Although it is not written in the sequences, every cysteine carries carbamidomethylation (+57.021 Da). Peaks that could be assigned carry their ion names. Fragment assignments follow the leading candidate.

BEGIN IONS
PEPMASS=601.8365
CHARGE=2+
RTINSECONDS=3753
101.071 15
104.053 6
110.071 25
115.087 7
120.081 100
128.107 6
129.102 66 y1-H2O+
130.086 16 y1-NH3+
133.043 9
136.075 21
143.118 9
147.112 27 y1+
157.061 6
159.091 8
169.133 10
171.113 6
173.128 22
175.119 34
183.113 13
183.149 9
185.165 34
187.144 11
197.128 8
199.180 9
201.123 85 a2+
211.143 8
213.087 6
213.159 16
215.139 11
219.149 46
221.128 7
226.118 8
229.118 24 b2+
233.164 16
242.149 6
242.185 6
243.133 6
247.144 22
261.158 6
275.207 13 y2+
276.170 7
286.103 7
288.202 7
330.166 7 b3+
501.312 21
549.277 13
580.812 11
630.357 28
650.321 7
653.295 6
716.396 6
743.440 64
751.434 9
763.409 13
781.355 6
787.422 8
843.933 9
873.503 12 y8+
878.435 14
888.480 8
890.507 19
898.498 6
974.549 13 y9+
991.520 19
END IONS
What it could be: {"DLTGDLEALKK": "toss-up, 50%"}
Observed mass: 1201.658 Da

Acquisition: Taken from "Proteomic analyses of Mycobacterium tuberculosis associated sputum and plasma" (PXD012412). The study's record names Mycobacterium tuberculosis and Homo sapiens. Sample details: extract: FASP tryptic digest. The digestion used trypsin. The instrument in this experiment was Q Exactive; ions were fragmented by HCD.